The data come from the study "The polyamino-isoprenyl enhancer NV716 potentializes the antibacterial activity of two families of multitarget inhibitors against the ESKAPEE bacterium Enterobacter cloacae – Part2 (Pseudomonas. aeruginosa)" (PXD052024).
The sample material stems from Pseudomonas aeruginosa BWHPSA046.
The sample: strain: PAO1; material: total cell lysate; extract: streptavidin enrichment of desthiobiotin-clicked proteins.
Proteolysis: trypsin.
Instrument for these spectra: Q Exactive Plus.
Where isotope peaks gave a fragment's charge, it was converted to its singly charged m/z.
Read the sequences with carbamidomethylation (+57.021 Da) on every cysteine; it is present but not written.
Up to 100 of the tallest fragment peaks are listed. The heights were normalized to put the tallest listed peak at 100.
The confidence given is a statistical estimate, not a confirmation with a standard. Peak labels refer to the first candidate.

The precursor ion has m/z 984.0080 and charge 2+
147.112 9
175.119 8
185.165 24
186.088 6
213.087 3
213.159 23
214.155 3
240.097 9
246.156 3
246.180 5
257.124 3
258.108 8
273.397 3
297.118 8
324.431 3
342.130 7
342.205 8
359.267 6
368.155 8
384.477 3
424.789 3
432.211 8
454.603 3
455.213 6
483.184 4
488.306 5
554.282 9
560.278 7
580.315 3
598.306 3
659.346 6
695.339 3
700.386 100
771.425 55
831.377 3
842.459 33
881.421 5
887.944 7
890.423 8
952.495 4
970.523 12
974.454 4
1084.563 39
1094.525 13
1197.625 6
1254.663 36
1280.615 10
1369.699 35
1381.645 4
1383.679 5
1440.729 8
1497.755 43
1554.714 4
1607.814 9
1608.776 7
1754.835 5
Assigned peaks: y1 +K at 147.112, y2 +V at 246.180, y3 +L at 359.267, y4 +E at 488.306, y6 +PD at 700.386, y7 +A at 771.425, y8 +A at 842.459, y9 +Q at 970.523, y10 +N at 1084.563, y11 +L at 1197.625, y12 +G at 1254.663, y13 +D at 1369.699, y14 +A at 1440.729, y15 +G at 1497.755, y17 +EQ at 1754.835, b2 +LV at 213.159, b3 +E at 342.205, y9-H2O at 952.495, y16-H2O at 1607.814, b6-H2O at 580.315, b7-H2O at 695.339, a2 at 185.165, int(QG) at 186.088, int(PD) at 213.087, int(EQ-H2O) at 240.097, int(QGA) at 257.124, int(EQ) at 258.108, int(PDE) at 342.130, int(PDEL) at 455.213, int(PDELV) at 554.282
ID: LVEQGADGLNQAAPDELVK, 99%
Mods: none | Calculated mass: 1966.0007 Da | Precursor mass error: +0.4 ppm | Explained intensity: 79% | Cleavages seen: 16 of 18 | Precursor neutral mass: 1966.001 Da